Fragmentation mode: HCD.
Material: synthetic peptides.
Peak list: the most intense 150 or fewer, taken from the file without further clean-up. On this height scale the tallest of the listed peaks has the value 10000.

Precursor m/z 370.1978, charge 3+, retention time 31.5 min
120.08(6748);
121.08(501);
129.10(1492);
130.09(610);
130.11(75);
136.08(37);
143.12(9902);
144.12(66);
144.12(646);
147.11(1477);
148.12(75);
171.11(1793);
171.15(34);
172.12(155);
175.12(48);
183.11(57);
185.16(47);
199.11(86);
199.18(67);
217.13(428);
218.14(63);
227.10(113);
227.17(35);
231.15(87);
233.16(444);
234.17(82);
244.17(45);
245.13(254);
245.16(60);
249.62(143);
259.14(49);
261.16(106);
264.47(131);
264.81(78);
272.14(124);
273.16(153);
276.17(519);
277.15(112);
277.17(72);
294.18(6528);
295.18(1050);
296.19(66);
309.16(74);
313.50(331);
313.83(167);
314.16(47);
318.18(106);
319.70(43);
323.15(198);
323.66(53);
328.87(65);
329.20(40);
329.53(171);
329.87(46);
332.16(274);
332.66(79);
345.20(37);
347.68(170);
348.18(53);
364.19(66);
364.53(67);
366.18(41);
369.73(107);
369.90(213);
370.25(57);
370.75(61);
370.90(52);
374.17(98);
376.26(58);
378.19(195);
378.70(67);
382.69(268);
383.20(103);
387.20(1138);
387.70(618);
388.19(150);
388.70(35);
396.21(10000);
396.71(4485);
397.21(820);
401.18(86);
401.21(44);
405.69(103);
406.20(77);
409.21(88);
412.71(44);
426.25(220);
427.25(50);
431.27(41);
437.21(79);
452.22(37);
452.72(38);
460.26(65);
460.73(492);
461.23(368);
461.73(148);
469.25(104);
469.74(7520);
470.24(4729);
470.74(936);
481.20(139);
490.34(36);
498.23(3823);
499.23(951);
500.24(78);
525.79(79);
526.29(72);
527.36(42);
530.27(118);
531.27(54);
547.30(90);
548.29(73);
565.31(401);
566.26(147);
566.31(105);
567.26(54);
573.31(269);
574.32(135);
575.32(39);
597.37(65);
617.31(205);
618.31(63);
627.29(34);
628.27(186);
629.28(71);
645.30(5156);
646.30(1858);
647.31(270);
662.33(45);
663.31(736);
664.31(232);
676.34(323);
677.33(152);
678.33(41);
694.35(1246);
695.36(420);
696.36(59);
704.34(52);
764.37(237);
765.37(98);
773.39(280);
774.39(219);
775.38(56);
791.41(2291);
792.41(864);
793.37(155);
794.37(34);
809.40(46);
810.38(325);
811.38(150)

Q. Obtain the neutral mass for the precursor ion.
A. Mass (neutral) 1107.572 Da, computed as (m/z − 1.00728) × 3.

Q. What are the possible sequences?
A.
1. GLFPERDFK: 99%

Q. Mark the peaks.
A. y1 = 147.11, y2 = 294.18, y3 = 409.21, y4 = 565.31, y5 = 694.35, y5++ = 347.68, y6 = 791.41, y6++ = 396.21, y6+++ = 264.47, y7++ = 469.74, y7+++ = 313.50, b2 = 171.11, b3 = 318.18, y1-H2O = 129.10, y1-NH3 = 130.09, y2-H2O = 276.17, y2-NH3 = 277.15, y4-H2O = 547.30, y4-NH3 = 548.29, y5-H2O = 676.34, y5-NH3 = 677.33, y6-H2O = 773.39, y6-H2O++ = 387.20, y7-H2O++ = 460.73, a2 = 143.12, prec-H2O+++ = 364.19, internal-PE-CO = 199.11, internal-FP-CO = 217.13, internal-PE = 227.10, internal-LF-CO = 233.16, internal-FP = 245.13, internal-LF = 261.16, internal-RD = 272.14, internal-FPE = 374.17, internal-PER = 383.20, internal-ERD = 401.18, internal-PERD = 498.23, internal-FPER = 530.27, internal-PERDF = 645.30, immonium F = 120.08, immonium F iso1 = 121.08, y1-H2O iso1 = 130.11, a2 iso1 = 144.12, y1 iso1 = 148.12, b2 iso1 = 172.12, internal-FP-CO iso1 = 218.14, internal-LF-CO iso1 = 234.17, y6+++ iso1 = 264.81, y2-H2O iso1 = 277.17, y2 iso1 = 295.18, y2 iso2 = 296.19, y7+++ iso1 = 313.83, y7+++ iso2 = 314.16, y5++ iso1 = 348.18, prec-H2O+++ iso1 = 364.53, y6-H2O++ iso1 = 387.70, y6++ iso1 = 396.71, y6++ iso2 = 397.21, y7-H2O++ iso1 = 461.23, y7-H2O++ iso2 = 461.73, y7++ iso1 = 470.24, y7++ iso2 = 470.74, internal-PERD iso1 = 499.23, internal-PERD iso2 = 500.24, internal-FPER iso1 = 531.27, y4 iso1 = 566.31, internal-PERDF iso1 = 646.30, internal-PERDF iso2 = 647.31, y5-NH3 iso1 = 678.33, y5 iso1 = 695.36, y5 iso2 = 696.36, y6 iso1 = 792.41